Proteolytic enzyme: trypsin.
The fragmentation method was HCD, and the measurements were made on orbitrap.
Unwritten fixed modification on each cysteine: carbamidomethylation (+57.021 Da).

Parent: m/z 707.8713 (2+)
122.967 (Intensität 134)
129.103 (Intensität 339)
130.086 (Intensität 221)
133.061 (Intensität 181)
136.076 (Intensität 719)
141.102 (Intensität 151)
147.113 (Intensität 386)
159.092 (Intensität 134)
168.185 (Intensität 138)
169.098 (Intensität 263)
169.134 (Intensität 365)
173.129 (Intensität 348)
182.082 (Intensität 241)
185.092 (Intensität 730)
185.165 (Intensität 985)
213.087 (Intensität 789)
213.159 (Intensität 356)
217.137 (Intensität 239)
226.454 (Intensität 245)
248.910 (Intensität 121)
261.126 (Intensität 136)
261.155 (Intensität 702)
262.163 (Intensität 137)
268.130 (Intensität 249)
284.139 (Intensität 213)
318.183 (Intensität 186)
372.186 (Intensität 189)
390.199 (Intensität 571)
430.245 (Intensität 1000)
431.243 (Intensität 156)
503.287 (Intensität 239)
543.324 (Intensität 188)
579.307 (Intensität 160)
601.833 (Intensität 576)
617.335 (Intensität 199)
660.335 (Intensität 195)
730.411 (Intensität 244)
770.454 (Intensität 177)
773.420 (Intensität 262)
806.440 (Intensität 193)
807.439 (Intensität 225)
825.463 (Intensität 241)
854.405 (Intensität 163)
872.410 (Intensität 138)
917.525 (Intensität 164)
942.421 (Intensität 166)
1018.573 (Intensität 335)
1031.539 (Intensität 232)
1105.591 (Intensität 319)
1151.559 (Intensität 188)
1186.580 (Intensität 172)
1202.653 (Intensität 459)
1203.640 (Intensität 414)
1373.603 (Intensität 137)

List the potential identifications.
PDPSTFQVLPWK
Match confidence: very strong, 99%

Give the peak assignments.
147.113 y1 +K
430.245 y3 +PW
543.324 y4 +L
770.454 y6 +QV
917.525 y7 +F
1018.573 y8 +T
1105.591 y9 +S
1202.653 y10 +P
601.833 y10^2
213.087 b2 +PD
872.410 b8
129.103 y1-H2O
130.086 y1-NH3
854.405 b8-H2O
185.092 a2
660.335 int(PSTFQV)
159.092 W immonium

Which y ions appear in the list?
y1, y3, y4, y6, y7, y8, y9 and y10.

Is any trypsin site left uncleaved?
No.

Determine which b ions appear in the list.
b2 and b8.